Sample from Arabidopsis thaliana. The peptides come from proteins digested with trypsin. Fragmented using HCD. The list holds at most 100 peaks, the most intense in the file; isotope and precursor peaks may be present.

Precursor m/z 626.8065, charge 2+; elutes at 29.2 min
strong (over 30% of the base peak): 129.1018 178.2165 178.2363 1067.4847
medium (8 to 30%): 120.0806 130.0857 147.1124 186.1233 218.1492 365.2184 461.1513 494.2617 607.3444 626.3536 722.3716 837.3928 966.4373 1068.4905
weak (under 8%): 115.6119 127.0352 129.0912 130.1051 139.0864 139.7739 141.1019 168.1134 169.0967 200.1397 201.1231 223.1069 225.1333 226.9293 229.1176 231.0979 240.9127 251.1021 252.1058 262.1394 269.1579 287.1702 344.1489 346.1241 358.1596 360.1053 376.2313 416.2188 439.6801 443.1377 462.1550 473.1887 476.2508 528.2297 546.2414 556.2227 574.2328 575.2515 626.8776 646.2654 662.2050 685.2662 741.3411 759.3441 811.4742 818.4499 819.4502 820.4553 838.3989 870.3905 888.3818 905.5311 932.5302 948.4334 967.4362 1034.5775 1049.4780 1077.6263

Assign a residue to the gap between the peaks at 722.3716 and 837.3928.
gap=115.0212; residue=aspartate (D); residue mass=115.0269

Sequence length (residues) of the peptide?
11 residues.

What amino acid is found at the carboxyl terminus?
K, lysine.

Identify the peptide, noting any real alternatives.
GKTEDDIEFAK
Confidence: 99%

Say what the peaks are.
y1 +K 147.1124; y2 +A 218.1492; y3 +F 365.2184; y4 +E 494.2617; y5 +I 607.3444; y6 +D 722.3716; y7 +D 837.3928; y8 +E 966.4373; y9 +T 1067.4847; b2 +GK 186.1233; b3 +T 287.1702; b4 +E 416.2188; b6 +DD 646.2654; b7 +I 759.3441; b8 +E 888.3818; y1-H2O 129.1018; y1-NH3 130.0857; y2-H2O 200.1397; y2-NH3 201.1231; y4-H2O 476.2508; y8-H2O 948.4334; y9-H2O 1049.4780; b2-H2O 168.1134; b2-NH3 169.0967; b3-H2O 269.1579; b7-H2O 741.3411; b8-H2O 870.3905; int(DI) 229.1176; int(TE) 231.0979; int(TED) 346.1241; int(DIE) 358.1596; int(EDD) 360.1053; int(TEDD) 461.1513; int(EDDI) 473.1887; immonium F 120.0806; y1-H2O iso1 130.1051; int(TEDD) iso1 462.1550; y7 iso1 838.3989; y8 iso1 967.4362; y9 iso1 1068.4905

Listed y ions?
y1, y2, y3, y4, y5, y6, y7, y8 and y9.

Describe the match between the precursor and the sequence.
Calc. m/z 626.8064, error +0.1 ppm.